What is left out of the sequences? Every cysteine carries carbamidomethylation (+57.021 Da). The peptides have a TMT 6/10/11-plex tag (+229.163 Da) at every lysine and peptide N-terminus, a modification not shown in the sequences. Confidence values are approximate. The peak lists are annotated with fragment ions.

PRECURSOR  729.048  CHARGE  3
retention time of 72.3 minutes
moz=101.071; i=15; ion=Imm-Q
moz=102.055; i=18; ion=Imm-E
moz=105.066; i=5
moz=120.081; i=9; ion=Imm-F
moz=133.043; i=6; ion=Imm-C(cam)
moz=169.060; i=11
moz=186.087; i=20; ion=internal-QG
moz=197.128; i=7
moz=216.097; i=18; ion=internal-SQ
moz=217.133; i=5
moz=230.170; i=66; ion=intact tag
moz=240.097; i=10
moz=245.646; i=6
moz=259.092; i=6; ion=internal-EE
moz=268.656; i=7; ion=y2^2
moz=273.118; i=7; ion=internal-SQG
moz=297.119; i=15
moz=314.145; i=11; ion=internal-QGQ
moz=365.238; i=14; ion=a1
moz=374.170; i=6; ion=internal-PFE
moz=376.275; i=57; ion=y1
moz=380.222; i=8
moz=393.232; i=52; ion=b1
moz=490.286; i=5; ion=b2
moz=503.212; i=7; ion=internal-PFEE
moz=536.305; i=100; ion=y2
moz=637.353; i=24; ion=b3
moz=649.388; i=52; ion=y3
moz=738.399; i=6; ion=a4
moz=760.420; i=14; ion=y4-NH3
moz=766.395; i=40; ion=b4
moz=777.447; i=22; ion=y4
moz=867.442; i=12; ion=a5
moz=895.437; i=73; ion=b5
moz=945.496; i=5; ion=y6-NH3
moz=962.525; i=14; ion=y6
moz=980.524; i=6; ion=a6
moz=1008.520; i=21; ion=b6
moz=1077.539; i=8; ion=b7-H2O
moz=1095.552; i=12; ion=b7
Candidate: YPFEELSQGQQLCK
Certainty: 99%
Elemental formula: C92[13C]8H155N21[15N]2O29S | Monoisotopic mass: 2184.1291 Da | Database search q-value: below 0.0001 | From protein: Protein FAM76B (Fam76b, Q80XP8) | Residues: 16-29 | Taxon: Mus musculus | Residues the ladder does not order: G9-Q10

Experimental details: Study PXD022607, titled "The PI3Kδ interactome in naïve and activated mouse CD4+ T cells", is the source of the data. The material is from Mus musculus. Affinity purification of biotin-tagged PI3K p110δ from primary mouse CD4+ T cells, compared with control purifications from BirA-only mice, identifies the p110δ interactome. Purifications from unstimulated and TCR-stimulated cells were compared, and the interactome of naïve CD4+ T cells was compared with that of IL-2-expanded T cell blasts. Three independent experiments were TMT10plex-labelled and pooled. Sample details: material: CD4+ T cell blasts; extract: streptavidin affinity purification; mixed: p110δ-AviTag vs control pull-down, unstimulated vs TCR-stimulated. Enzymatic digestion was performed using trypsin. The peptide ions were fragmented by HCD; the mass spectrometer was Q Exactive Plus.